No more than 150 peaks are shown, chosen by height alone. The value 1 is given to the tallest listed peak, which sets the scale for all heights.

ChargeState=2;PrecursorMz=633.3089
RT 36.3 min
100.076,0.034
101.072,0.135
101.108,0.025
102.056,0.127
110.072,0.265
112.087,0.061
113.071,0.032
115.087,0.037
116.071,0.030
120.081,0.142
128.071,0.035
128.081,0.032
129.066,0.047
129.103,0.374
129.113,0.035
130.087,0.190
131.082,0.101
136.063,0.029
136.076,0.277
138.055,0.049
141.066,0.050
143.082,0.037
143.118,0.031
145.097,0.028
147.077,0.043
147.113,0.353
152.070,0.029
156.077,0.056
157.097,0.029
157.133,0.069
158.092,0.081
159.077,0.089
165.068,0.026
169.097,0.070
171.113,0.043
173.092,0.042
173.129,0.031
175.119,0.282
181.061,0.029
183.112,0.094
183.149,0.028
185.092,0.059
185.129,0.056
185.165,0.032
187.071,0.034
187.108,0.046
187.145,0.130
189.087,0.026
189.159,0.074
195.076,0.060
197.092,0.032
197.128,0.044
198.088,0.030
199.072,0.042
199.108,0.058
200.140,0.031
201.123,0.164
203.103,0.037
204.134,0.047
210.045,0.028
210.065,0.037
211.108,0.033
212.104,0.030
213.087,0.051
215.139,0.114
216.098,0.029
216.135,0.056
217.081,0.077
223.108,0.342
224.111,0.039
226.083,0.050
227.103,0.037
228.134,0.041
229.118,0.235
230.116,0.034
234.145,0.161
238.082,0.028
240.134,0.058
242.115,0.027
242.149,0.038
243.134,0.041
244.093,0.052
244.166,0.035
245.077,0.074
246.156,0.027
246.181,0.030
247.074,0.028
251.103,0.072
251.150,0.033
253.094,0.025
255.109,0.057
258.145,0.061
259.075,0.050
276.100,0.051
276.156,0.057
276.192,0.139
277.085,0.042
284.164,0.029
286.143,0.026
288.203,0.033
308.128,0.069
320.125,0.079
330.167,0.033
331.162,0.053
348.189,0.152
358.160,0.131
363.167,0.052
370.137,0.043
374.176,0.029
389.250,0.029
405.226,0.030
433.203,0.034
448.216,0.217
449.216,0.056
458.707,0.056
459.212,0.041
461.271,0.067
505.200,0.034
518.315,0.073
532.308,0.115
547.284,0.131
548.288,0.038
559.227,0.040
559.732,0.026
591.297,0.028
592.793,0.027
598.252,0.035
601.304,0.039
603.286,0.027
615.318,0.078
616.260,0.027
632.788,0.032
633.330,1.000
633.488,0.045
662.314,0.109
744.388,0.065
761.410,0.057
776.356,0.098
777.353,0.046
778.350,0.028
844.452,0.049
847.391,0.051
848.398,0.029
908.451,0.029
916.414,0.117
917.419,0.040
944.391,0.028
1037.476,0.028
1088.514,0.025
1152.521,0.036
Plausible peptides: {"LDEM(+15.99)QTALNSK": "99%"}
Formula: C51H88N14O21S
Calculated mass: 1264.5969 Da
Precursor error: +5.0 ppm
Share of listed intensity explained: 25%
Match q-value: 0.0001
Protein: Spectrin beta chain (sma-1, G5EFW3)
Protein positions: 1573-1583
Labelled peaks:
ion	m/z
y1	147.113
y2	234.145
y3	348.189
y4	461.271
y5	532.308
y7	761.410
y8	908.451
y10	1152.521
b2	229.118
b3	358.160
b4	505.200
y1-H2O	129.103
y1-NH3	130.087
y2-H2O	216.135
y3-NH3	331.162
y5-NH3++	258.145
y7-NH3	744.388
y8-CH4SO	844.452
b2-H2O	211.108
a2	201.123
a3	330.167
precursor-CH4SO++	601.304
immonium Q	101.072
immonium K	101.108
immonium E	102.056

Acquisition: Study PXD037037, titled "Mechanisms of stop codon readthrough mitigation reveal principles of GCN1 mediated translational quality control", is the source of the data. The study covers Caenorhabditis elegans and Homo sapiens. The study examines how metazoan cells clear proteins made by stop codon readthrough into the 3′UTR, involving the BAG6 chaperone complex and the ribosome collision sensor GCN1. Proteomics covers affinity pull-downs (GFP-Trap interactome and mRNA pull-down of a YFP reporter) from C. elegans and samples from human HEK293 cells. Cleavage enzyme: trypsin. Acquisition: HCD on Q Exactive HF.